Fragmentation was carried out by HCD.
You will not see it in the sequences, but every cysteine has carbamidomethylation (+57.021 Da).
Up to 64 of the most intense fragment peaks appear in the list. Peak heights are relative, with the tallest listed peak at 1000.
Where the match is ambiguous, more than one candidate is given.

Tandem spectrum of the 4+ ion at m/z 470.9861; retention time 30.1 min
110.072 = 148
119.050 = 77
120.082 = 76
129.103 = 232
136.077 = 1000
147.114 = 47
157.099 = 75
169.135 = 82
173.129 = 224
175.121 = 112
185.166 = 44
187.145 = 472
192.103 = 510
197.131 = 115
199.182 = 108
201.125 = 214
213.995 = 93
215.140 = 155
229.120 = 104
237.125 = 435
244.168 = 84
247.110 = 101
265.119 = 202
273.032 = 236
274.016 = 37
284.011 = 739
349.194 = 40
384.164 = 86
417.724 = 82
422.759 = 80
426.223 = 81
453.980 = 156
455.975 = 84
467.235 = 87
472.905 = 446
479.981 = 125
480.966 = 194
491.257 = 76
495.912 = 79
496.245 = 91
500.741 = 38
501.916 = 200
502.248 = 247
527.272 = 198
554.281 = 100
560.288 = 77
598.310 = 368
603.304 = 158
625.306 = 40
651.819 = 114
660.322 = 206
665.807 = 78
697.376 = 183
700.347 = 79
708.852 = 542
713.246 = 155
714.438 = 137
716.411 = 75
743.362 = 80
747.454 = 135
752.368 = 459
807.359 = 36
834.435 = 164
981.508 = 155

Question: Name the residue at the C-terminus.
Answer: Arginine, i.e. R.

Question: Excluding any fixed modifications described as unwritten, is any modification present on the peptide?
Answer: No reportable modification.

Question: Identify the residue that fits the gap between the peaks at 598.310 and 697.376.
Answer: The difference is 99.066, which corresponds to valine (V), residue mass 99.068.

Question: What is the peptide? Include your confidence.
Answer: YTISPNSHFHVATHNR, probability 99%

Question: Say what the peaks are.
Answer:
ion	m/z
y1	175.121
y3	426.223
y4	527.272
y5	598.310
y6	697.376
y6++	349.194
y7	834.435
y7++	417.724
y8	981.508
y8++	491.257
y10++	603.304
y11++	660.322
y12++	708.852
y12+++	472.905
y13++	752.368
y13+++	501.916
b2	265.119
y11-NH3++	651.819
y13-H2O++	743.362
b2-H2O	247.110
a2	237.125
int. IS-CO	173.129
int. TI-CO	187.145
int. TI-H2O	197.131
int. IS	201.125
int. TI	215.140
immonium H	110.072
immonium F	120.082
immonium Y	136.077
y13+++ iso1	502.248

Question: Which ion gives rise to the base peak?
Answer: The peak at m/z 136.077 comes from immonium Y, that is, the immonium ion of tyrosine.

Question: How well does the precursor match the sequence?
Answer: Theory gives m/z 470.9842; the error is then +4.0 ppm.